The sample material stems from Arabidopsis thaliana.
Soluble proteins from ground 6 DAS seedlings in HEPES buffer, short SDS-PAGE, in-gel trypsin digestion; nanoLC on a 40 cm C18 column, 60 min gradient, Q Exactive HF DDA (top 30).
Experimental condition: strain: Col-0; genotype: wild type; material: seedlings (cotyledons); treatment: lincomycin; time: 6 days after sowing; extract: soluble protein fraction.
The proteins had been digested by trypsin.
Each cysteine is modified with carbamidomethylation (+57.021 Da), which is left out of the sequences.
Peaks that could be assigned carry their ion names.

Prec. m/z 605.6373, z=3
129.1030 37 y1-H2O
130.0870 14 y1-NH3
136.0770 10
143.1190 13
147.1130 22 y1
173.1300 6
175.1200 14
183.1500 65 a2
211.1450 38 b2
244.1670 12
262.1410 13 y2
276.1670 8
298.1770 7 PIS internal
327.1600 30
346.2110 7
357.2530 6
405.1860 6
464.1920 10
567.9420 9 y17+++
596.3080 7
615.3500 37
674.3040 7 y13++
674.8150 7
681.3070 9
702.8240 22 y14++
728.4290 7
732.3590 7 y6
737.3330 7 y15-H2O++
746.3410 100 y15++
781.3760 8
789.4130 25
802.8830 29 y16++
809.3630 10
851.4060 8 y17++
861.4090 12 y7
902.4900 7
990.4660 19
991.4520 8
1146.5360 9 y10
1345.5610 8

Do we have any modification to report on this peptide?
None to report.

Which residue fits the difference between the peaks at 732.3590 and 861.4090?
Gap: 129.0500 | Match: glutamate (E) | Residue mass: 129.0426

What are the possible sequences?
{"LPISGGGSGVEEQRGEDK": "confident, 99%"}